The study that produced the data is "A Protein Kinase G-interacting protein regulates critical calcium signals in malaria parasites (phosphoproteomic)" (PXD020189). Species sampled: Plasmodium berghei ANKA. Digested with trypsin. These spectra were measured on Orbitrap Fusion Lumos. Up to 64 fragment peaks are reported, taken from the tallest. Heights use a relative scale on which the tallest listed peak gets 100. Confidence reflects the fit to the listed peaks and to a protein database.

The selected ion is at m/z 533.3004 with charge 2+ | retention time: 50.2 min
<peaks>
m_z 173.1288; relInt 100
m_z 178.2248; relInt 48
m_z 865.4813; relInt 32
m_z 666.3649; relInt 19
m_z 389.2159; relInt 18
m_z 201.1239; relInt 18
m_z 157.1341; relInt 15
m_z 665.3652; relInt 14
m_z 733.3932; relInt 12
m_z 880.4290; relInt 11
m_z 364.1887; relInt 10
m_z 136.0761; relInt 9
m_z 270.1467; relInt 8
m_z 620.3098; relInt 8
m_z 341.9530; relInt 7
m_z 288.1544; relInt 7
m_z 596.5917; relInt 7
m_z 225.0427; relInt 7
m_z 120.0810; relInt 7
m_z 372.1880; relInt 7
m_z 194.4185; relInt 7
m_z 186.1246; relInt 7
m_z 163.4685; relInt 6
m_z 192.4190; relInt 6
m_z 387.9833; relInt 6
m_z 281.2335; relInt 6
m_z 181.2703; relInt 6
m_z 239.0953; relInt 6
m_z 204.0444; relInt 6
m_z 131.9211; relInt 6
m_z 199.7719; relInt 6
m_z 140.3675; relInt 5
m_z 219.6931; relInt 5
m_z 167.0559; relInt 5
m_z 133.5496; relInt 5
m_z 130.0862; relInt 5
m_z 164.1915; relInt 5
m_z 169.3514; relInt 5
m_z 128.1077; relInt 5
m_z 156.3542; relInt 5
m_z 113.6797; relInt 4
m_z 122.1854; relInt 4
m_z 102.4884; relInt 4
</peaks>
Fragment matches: 389.2159 y3 | 665.3652 y5 | 865.4813 y7 | 201.1239 b2 | 288.1544 b3 | 130.0862 y1-NH3 | 372.1880 y3-NH3 | 270.1467 b3-H2O | 173.1288 a2 | 364.1887 internal-SLY | 136.0761 immonium Y
Top candidate: SISLYINQK
Assignment confidence: 95%
Bonds covered: 4 of 8; Source protein: LCCL domain-containing protein (PBANKA_1035200, A0A509ANB6); Location: 954-962; Neutral mass: 1064.586 Da